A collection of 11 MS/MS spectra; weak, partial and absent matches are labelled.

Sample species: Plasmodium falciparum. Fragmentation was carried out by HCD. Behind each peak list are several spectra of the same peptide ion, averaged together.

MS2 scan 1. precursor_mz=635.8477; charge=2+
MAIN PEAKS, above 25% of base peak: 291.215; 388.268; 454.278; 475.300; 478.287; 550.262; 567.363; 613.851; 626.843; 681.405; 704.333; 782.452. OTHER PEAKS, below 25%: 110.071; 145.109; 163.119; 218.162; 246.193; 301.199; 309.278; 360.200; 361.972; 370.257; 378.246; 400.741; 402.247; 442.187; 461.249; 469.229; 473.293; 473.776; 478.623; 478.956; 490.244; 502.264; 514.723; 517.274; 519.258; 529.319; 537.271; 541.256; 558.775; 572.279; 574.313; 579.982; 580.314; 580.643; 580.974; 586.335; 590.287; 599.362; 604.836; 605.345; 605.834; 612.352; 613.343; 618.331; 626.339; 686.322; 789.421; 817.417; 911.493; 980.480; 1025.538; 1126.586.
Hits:
* (+144.10)-TNETNLYK(+144.10) | 99%
Monoisotopic mass: 1269.6809 Da
Peaks accounted for: y1 (291.215) | y2 (454.278) | y3 (567.363) | y4 (681.405) | y5 (782.452) | y6 (911.493) | y7 (1025.538) | b2 (360.200) | b4 (590.287) | b5 (704.333) | b6 (817.417) | b7 (980.480) | b4-H2O (572.279) | b5-H2O (686.322) | a1 (218.162) | a3 (461.249) | a6 (789.421) | precursor-H2O(2+) (626.843) | intact tag (145.109)

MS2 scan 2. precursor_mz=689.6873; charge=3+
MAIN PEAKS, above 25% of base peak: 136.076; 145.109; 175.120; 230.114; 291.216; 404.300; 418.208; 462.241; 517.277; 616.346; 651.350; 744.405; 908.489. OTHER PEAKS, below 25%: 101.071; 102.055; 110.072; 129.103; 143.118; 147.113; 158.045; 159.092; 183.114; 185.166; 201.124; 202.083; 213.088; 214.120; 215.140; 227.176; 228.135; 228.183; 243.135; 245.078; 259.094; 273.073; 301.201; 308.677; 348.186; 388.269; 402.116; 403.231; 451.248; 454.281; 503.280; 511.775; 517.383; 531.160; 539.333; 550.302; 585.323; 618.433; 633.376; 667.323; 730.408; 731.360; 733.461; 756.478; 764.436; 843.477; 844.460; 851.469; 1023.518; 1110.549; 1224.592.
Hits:
* (+144.10)-TGDVVQVNSDGSLTFLDR | 99%
Monoisotopic mass: 2066.0402 Da
Peaks accounted for: y1 (175.120) | y3 (403.231) | y4 (550.302) | y5 (651.350) | y6 (764.436) | y7 (851.469) | y8 (908.489) | y9 (1023.518) | y10 (1110.549) | y11 (1224.592) | b3 (418.208) | b4 (517.277) | b5 (616.346) | b6 (744.405) | b7 (843.477) | int. SL-H2O (183.114) | int. SL (201.124) | int. NS (202.083) | int. VN (214.120) | int. LT (215.140) | int. VQ (228.135) | imm Q (101.071) | intact tag (145.109)

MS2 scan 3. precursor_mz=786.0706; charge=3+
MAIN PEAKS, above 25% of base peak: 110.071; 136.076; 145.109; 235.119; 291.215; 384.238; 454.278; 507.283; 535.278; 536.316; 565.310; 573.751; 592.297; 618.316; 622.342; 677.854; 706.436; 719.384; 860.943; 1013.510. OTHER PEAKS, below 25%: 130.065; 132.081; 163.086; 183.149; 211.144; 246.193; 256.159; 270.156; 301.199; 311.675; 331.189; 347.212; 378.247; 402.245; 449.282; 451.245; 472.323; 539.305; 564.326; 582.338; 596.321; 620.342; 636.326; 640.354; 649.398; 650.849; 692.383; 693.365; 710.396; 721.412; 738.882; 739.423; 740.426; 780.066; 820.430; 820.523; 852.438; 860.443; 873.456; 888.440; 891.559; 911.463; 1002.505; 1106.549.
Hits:
* (+144.10)-WGFTPFSK(+144.10)DEYQQYK(+144.10) | 99%
Monoisotopic mass: 2355.1901 Da
Peaks accounted for: y1 (291.215) | y2 (454.278) | y3 (582.338) | y4 (710.396) | y5 (873.456) | y6 (1002.505) | y9(2+) (738.882) | y11(2+) (860.943) | y12(2+) (911.463) | y14(2+) (1013.510) | b1 (331.189) | b3 (535.278) | b4 (636.326) | b8(2+) (620.342) | b9(2+) (677.854) | y3-H2O (564.326) | y3-NH3 (565.310) | y4-H2O (692.383) | y4-NH3 (693.365) | y11-NH3(2+) (852.438) | b4-H2O (618.316) | a3 (507.283) | precursor-H2O(3+) (780.066) | int. PFSK(+144.10)D (719.384) | imm Y (136.076) | intact tag (145.109)

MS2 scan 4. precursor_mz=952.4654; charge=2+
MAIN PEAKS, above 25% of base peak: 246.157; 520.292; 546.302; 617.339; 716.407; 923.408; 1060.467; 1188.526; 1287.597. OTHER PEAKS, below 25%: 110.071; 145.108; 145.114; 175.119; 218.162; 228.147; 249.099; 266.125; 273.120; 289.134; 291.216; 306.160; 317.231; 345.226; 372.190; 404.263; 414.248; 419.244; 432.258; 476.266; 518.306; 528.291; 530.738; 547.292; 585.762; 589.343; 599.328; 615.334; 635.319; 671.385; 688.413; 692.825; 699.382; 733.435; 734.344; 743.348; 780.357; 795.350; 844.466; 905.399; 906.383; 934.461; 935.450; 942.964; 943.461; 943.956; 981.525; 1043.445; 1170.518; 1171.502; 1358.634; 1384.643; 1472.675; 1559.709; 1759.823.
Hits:
* (+144.10)-TVSNAVQHQC(+57.02)DTIMR | 99%
Monoisotopic mass: 1902.9162 Da
Peaks accounted for: y1 (175.119) | y2 (306.160) | y3 (419.244) | y4 (520.292) | y5 (635.319) | y6 (795.350) | y7 (923.408) | y8 (1060.467) | y8(2+) (530.738) | y9 (1188.526) | y10 (1287.597) | y11 (1358.634) | y12 (1472.675) | y13 (1559.709) | y13(2+) (780.357) | b1 (246.157) | b2 (345.226) | b3 (432.258) | b4 (546.302) | b5 (617.339) | b6 (716.407) | b7 (844.466) | b8 (981.525) | b11 (1384.643) | b11(2+) (692.825) | b12(2+) (743.348) | y2-NH3 (289.134) | y7-H2O (905.399) | y7-NH3 (906.383) | y8-NH3 (1043.445) | y9-H2O (1170.518) | y9-NH3 (1171.502) | y9-H2O(2+) (585.762) | b3-H2O (414.248) | b4-H2O (528.291) | b5-H2O (599.328) | b6-NH3 (699.382) | b12-H2O(2+) (734.344) | a1 (218.162) | a2 (317.231) | a3 (404.263) | a4 (518.306) | a5 (589.343) | a6 (688.413) | precursor-H2O(2+) (943.461) | precursor-NH3(2+) (943.956) | int. QH (266.125) | int. SNA (273.120) | int. VSNA (372.190) | imm H (110.071) | intact tag (145.108)

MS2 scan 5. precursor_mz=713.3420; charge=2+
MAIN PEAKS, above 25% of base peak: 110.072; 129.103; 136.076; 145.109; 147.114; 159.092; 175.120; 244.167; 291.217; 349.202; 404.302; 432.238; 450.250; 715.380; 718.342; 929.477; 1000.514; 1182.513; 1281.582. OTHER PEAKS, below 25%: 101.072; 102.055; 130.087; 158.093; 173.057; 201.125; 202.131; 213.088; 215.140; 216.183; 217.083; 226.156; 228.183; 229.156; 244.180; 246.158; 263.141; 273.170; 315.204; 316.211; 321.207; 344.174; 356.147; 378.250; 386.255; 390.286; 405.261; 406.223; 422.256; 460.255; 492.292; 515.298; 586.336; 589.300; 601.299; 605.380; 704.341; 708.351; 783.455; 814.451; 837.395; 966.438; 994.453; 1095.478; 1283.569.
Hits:
* (+144.10)-VSEEEFEAWR | 99%
Monoisotopic mass: 1424.6694 Da
Peaks accounted for: y1 (175.120) | y3 (432.238) | y5 (708.351) | y6 (837.395) | y7 (966.438) | y8 (1095.478) | y9 (1182.513) | b1 (244.180) | b3 (460.255) | b4 (589.300) | b5 (718.342) | b7 (994.453) | y1-NH3 (158.093) | y2-NH3 (344.174) | a1 (216.183) | precursor-H2O(2+) (704.341) | imm E (102.055) | imm W (159.092) | intact tag (145.109)

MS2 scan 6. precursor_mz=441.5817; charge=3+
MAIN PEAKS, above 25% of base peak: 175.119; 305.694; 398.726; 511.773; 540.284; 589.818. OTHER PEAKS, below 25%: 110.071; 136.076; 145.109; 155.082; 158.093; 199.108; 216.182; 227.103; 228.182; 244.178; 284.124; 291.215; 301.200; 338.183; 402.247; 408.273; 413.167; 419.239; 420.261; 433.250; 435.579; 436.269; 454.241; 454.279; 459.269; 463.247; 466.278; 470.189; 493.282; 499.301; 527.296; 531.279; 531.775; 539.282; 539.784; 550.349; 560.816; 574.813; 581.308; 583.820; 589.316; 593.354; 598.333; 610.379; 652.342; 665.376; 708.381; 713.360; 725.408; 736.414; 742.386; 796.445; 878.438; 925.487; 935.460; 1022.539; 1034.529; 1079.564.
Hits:
* (+144.10)-VGPEADK(+144.10)YR | 99%
Monoisotopic mass: 1321.7234 Da
Peaks accounted for: y1 (175.119) | y2 (338.183) | y3 (610.379) | y3(2+) (305.694) | y4 (725.408) | y5 (796.445) | y5(2+) (398.726) | y6 (925.487) | y6(2+) (463.247) | y7 (1022.539) | y7(2+) (511.773) | y8 (1079.564) | y8(2+) (540.284) | b1 (244.178) | b2 (301.200) | b4 (527.296) | b5 (598.333) | b6 (713.360) | b7(2+) (493.282) | b8(2+) (574.813) | y1-NH3 (158.093) | y3-NH3 (593.354) | y4-NH3 (708.381) | y6-H2O(2+) (454.241) | y8-H2O(2+) (531.279) | y8-NH3(2+) (531.775) | a1 (216.182) | a4 (499.301) | precursor-H2O(3+) (435.579) | int. GP (155.082) | int. PE-CO (199.108) | int. PE (227.103) | int. GPE (284.124) | int. K(+144.10)Y-CO (408.273) | int. PEAD (413.167) | int. K(+144.10)Y (436.269) | int. ADK(+144.10) (459.269) | imm Y (136.076) | intact tag (145.109)

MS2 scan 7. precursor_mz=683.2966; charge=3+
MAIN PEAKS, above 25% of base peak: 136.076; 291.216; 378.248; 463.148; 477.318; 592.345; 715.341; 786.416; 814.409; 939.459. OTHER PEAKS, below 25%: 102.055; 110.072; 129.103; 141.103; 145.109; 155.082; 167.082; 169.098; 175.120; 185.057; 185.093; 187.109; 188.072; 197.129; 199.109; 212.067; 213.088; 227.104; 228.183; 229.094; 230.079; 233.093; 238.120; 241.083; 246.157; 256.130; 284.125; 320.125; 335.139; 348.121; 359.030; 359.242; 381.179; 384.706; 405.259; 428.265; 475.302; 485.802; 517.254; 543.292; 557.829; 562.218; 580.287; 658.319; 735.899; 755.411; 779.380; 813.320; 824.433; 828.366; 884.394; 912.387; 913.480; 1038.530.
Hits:
* (+144.10)-TIS(+79.97)DDGVVDS(+79.97)YDVSK(+144.10) | 99%
Monoisotopic mass: 2046.8679 Da
Peaks accounted for: y1 (291.216) | y2 (378.248) | y3 (477.318) | y4 (592.345) | y5 (755.411) | b1 (246.157) | b2 (359.242) | b6 (813.320) | b7 (912.387) | y6-H3PO4 (824.433) | y7-H3PO4 (939.459) | y8-H3PO4 (1038.530) | b3-H3PO4 (428.265) | b4-H3PO4 (543.292) | b5-H3PO4 (658.319) | b6-H3PO4 (715.341) | b7-H3PO4 (814.409) | b8-H3PO4 (913.480) | a7 (884.394) | int. VS-H2O (169.098) | int. VS (187.109) | imm Y (136.076) | intact tag (145.109)

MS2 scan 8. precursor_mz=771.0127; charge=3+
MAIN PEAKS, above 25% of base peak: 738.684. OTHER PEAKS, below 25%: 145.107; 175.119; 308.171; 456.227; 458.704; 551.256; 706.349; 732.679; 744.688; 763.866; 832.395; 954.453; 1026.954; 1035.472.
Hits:
* (+144.10)-YNEHNNIFGS(+79.97)NNHTNRR | 70%
* (+144.10)-YNEHNNIFGSNNHT(+79.97)NRR | 20%
The site of the modification is ambiguous.
Peaks accounted for for the leading candidate: y1 (175.119) | y7(2+) (456.227) | b1 (308.171) | b3 (551.256) | b6(2+) (458.704) | y12-H3PO4(2+) (706.349) | intact tag (145.107)

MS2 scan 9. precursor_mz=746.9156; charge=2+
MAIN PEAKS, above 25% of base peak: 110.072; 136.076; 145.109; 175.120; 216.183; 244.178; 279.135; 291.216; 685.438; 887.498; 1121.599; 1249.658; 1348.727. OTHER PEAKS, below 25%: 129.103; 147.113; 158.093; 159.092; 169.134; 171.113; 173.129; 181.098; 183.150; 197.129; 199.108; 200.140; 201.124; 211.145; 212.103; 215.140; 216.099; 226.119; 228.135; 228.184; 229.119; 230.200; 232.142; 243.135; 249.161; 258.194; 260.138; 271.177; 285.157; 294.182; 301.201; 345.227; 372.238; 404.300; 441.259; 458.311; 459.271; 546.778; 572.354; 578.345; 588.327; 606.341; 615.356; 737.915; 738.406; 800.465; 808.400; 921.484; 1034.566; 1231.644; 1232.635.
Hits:
* (+144.10)-VQSFSDINGLLR | 99%
Monoisotopic mass: 1491.8167 Da
Peaks accounted for: y1 (175.120) | y4 (458.311) | y5 (572.354) | y6 (685.438) | y7 (800.465) | y8 (887.498) | y9 (1034.566) | y10 (1121.599) | y11 (1249.658) | b1 (244.178) | b2 (372.238) | b3 (459.271) | b4 (606.341) | b6 (808.400) | b7 (921.484) | y1-NH3 (158.093) | y2-NH3 (271.177) | y11-H2O (1231.644) | y11-NH3 (1232.635) | b3-H2O (441.259) | b4-H2O (588.327) | a1 (216.183) | a4 (578.345) | precursor-H2O(2+) (737.915) | precursor-NH3(2+) (738.406) | int. GL (171.113) | int. IN-CO (200.140) | int. DI-CO (201.124) | int. QS (216.099) | int. IN (228.135) | int. DI (229.119) | int. ING (285.157) | intact tag (145.109)

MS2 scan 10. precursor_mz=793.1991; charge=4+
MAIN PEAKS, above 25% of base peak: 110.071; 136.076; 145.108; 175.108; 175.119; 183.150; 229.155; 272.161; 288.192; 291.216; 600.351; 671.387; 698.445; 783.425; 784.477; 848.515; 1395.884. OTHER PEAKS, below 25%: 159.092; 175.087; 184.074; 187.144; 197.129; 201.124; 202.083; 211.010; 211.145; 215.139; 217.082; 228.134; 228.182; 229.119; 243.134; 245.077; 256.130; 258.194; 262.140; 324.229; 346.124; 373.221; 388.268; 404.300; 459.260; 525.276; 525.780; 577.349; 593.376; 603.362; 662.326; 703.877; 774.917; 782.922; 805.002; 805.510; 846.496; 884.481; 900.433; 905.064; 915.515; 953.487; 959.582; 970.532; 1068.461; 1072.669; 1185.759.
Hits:
* (+144.10)-VELNALMTDETISNVPILILGNK(+144.10)IDR | 99%
Monoisotopic mass: 3168.7672 Da
Peaks accounted for: y1 (175.119) | y6 (846.496) | y7 (959.582) | y8 (1072.669) | y9 (1185.759) | y9(2+) (593.376) | y11 (1395.884) | y11(2+) (698.445) | y13(2+) (805.002) | y14(2+) (848.515) | y15(2+) (905.064) | b2 (373.221) | b4 (600.351) | b5 (671.387) | b6 (784.477) | b7 (915.515) | int. PIL (324.229) | int. TDE (346.124) | intact tag (145.108) | y13(2+) 13C (805.510)

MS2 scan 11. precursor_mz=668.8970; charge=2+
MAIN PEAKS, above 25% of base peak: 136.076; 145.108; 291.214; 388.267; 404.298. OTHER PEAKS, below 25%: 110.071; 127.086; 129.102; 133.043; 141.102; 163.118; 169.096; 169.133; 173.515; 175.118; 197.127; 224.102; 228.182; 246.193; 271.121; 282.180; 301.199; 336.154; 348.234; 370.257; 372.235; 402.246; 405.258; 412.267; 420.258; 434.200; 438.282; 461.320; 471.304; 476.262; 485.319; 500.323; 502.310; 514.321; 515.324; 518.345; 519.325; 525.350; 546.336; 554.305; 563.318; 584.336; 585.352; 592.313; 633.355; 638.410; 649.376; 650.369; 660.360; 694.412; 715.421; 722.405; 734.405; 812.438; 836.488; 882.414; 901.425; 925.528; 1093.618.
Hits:
* (+144.10)-VPAIYFNPK(+144.10) | 99%
Monoisotopic mass: 1335.7794 Da
Peaks accounted for: y1 (291.214) | y2 (388.267) | y3 (502.310) | y4 (649.376) | y5 (812.438) | y6 (925.528) | y8 (1093.618) | b3 (412.267) | b4 (525.350) | y2-H2O (370.257) | int. PAI (282.180) | int. PAIYF (592.313) | imm Y (136.076) | intact tag (145.108) | y4 13C (650.369)